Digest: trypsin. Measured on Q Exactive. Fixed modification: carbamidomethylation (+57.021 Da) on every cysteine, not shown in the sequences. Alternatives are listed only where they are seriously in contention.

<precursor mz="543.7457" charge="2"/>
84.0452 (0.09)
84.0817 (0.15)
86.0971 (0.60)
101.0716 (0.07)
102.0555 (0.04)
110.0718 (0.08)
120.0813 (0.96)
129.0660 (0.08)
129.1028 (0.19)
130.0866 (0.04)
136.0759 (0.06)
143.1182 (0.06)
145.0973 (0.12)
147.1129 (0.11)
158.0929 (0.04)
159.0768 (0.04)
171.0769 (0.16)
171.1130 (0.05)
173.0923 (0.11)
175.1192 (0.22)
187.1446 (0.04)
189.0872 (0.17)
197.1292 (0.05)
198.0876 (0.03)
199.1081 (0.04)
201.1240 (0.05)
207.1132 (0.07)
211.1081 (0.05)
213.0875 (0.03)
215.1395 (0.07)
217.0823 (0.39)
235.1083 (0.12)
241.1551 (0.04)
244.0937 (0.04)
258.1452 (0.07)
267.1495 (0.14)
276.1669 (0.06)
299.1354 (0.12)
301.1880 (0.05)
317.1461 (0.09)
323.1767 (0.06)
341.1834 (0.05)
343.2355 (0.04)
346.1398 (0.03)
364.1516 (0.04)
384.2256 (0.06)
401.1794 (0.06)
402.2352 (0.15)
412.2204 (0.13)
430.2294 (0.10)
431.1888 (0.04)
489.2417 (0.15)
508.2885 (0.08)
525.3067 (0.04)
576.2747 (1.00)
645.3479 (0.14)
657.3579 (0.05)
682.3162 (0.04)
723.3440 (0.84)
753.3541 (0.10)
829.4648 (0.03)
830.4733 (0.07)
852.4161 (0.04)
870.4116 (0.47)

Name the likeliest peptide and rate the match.
TDFFSANER (secure)

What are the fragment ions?
576.2747 -> y5, 120.0813 -> immonium F, 723.3440 -> y6, 870.4116 -> y7, 217.0823 -> b2, 175.1192 -> y1, 189.0872 -> a2, 489.2417 -> y4, 235.1083 -> internal-FS, 84.0452 -> immonium E-H2O, 207.1132 -> internal-FS-CO, 401.1794 -> y3-NH3, 158.0929 -> y1-NH3, 244.0937 -> internal-NE, 159.0768 -> internal-SA, 364.1516 -> b3, 102.0555 -> immonium E, 346.1398 -> b3-H2O

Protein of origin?
S-methyl-5-thioribose kinase (mtnK, A0A0B7GTS0, Treponema phagedenis), residues 20 to 28.

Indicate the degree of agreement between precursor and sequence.
The calculated m/z comes out at 543.7462, for an error of -0.9 ppm.

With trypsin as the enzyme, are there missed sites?
Zero.